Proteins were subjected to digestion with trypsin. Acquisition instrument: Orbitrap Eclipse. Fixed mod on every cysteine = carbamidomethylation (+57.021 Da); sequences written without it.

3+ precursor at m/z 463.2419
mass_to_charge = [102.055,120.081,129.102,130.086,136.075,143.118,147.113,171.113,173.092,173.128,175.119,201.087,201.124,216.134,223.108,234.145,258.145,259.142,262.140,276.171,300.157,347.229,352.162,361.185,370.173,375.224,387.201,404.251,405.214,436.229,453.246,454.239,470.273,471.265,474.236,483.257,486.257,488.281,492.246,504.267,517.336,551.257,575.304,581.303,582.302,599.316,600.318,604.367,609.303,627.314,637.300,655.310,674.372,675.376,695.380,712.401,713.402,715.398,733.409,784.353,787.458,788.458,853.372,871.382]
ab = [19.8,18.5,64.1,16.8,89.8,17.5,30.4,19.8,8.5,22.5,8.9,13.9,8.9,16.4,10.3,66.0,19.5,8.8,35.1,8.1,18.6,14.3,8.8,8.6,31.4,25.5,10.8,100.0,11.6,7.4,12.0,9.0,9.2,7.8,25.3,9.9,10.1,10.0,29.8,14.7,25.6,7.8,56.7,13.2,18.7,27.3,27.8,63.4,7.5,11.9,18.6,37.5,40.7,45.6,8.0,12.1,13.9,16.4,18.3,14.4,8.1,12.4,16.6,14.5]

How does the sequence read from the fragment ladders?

Precursor m/z 463.2419 at 3+ works out to 1386.704 Da neutral mass.

For the y series, read from the C-terminus and start from water plus a proton (19.018):
y1 147.113: +128.095 = K
y2 234.145: +87.032 = S
y3 347.229: +113.084 = L/I
y4 404.251: +57.022 = G
y5 517.336: +113.085 = L/I
y6 604.367: +87.031 = S
y7 733.409: +129.042 = E
Difference between MH+ and the last y ion: 654.30 = an unread stretch

b series, read from the N-terminus, beginning at a proton (1.007):
b2 276.171: +275.164 = a gap consistent with F + K
b3 405.214: +129.043 = E
b4 492.246: +87.032 = S
b5 655.310: +163.064 = Y
b6 784.353: +129.043 = E
b7 871.382: +87.029 = S

Putting the steps together: (275.164 Da)ESYESLGLSK. This is not a full sequence. I and L are not distinguished.

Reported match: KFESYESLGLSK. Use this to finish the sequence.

275.164: KF, 275.163 by calculation
Whole peptide: calculated 1386.703 Da, measured 1386.704.

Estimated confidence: 99%
Fragment annotation:
147.113 → y(1)+
234.145 → y(2)+
347.229 → y(3)+
404.251 → y(4)+
517.336 → y(5)+
604.367 → y(6)+
733.409 → y(7)+
276.171 → b(2)+
405.214 → b(3)+
492.246 → b(4)+
655.310 → b(5)+
784.353 → b(6)+
871.382 → b(7)+
129.102 → y(1)-H2O+
130.086 → y(1)-NH3+
216.134 → y(2)-H2O+
715.398 → y(7)-H2O+
259.142 → b(2)-NH3+
387.201 → b(3)-H2O+
474.236 → b(4)-H2O+
637.300 → b(5)-H2O+
853.372 → b(7)-H2O+
627.314 → a(5)+
143.118 → internal-LG-CO
171.113 → internal-LG
173.128 → internal-SL-CO
201.124 → internal-SL
258.145 → internal-SLG
102.055 → E immonium
120.081 → F immonium
136.075 → Y immonium
Probable co-eluting peptide: KTPGSQIVAELDK [z=3] - y(2)+ 262.140, y(3)+ 375.224, y(4)+ 504.267, y(5)+ 575.304, b(6)+ 599.316, y(6)+ 674.372, b(7)+ 712.401, y(7)+ 787.458